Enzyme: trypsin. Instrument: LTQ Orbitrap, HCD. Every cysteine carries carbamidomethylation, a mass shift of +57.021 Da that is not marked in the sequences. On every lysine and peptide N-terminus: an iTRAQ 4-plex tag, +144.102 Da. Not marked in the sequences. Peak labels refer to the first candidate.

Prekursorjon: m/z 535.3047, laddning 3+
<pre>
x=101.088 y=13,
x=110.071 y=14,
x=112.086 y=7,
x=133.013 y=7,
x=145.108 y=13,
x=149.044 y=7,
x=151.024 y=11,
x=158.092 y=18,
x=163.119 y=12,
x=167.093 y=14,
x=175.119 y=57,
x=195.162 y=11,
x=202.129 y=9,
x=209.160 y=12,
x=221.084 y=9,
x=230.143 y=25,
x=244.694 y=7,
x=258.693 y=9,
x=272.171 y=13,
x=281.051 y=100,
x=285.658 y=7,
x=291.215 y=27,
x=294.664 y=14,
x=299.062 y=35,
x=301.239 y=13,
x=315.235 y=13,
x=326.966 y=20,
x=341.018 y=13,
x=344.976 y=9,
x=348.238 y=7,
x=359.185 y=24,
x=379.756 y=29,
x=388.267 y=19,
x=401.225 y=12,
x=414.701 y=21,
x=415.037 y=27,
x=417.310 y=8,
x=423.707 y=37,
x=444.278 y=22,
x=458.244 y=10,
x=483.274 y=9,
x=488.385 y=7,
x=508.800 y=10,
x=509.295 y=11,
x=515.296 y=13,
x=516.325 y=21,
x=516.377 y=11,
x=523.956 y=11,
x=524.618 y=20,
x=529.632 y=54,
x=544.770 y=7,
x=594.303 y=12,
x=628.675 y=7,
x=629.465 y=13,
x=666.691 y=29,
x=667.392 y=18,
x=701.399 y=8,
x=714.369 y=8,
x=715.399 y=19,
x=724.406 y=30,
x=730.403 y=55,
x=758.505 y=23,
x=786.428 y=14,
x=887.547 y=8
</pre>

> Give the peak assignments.
175.119 is y1 +R | 230.143 is y3++ +QR | 294.664 is y4++ +E | 359.185 is y5++ +E | 423.707 is y6++ +E | 544.770 is y8++ +LE | 594.303 is y9++ +V | 417.310 is b1 +K | 209.160 is b1++ | 516.377 is b2 +V | 258.693 is b2++ | 629.465 is b3 +L | 315.235 is b3++ | 758.505 is b4 +E | 379.756 is b4++ | 887.547 is b5 +E | 444.278 is b5++ | 508.800 is b6++ +E | 715.399 is b9++ +EQR | 158.092 is y1-NH3 | 285.658 is y4-H2O++ | 414.701 is y6-H2O++ | 488.385 is a2 | 529.632 is prec-NH3+++ | 112.086 is imm(R-NH3)

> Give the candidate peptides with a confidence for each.
KVLEEEEQRR
Confidence: 99%

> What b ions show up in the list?
b1, b2, b3, b4, b5, b6 and b9.

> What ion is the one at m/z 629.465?
m/z 629.465 is identified as b3, representing the first 3 residues (KVL), charge 1+.